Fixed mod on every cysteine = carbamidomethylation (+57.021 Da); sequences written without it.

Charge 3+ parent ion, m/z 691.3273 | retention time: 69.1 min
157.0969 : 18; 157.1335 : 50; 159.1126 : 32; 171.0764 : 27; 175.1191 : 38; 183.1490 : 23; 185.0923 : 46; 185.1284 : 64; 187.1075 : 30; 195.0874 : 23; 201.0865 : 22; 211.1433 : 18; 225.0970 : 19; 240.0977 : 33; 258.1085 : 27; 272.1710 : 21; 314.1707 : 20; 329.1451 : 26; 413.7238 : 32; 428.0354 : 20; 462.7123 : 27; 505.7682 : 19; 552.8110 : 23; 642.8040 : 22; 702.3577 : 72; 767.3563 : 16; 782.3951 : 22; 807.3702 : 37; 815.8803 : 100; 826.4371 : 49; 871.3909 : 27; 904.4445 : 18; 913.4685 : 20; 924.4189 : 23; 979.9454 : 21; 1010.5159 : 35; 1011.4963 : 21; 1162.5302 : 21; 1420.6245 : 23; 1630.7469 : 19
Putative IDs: {"IAEQPLEEEEDEDRKNK": 0.90}
Chemical formula: C85H138N24O36
Monoisotopic mass: 2070.9706 Da
Mass error: -5.1 ppm
Intensity explained: 37%
Cleavages seen: 8 of 16
Neutral mass: 2070.960 Da
Marked peaks:
157.0969 : 18 unassigned; 157.1335 : 50 a2+; 159.1126 : 32 unassigned; 171.0764 : 27 unassigned; 175.1191 : 38 unassigned; 183.1490 : 23 unassigned; 185.0923 : 46 unassigned; 185.1284 : 64 b2+; 187.1075 : 30 unassigned; 195.0874 : 23 unassigned; 201.0865 : 22 unassigned; 211.1433 : 18 unassigned; 225.0970 : 19 unassigned; 240.0977 : 33 unassigned; 258.1085 : 27 unassigned; 272.1710 : 21 unassigned; 314.1707 : 20 b3+; 329.1451 : 26 AEQ internal; 413.7238 : 32 unassigned; 428.0354 : 20 unassigned; 462.7123 : 27 unassigned; 505.7682 : 19 unassigned; 552.8110 : 23 unassigned; 642.8040 : 22 unassigned; 702.3577 : 72 unassigned; 767.3563 : 16 y12++; 782.3951 : 22 unassigned; 807.3702 : 37 y13-NH3++; 815.8803 : 100 y13++; 826.4371 : 49 unassigned; 871.3909 : 27 y14-NH3++; 904.4445 : 18 y7+; 913.4685 : 20 unassigned; 924.4189 : 23 unassigned; 979.9454 : 21 y16++; 1010.5159 : 35 unassigned; 1011.4963 : 21 unassigned; 1162.5302 : 21 y9+; 1420.6245 : 23 y11+; 1630.7469 : 19 y13+

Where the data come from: The study covers Macaca mulatta and Rattus norvegicus. Experimental condition: material: dorsolateral prefrontal cortex; time: 28.6 years of age; age group: aged; extract: heat-stable fraction, TiO2 phosphopeptide enrichment. Proteins were digested with trypsin. Source instrument: Q Exactive.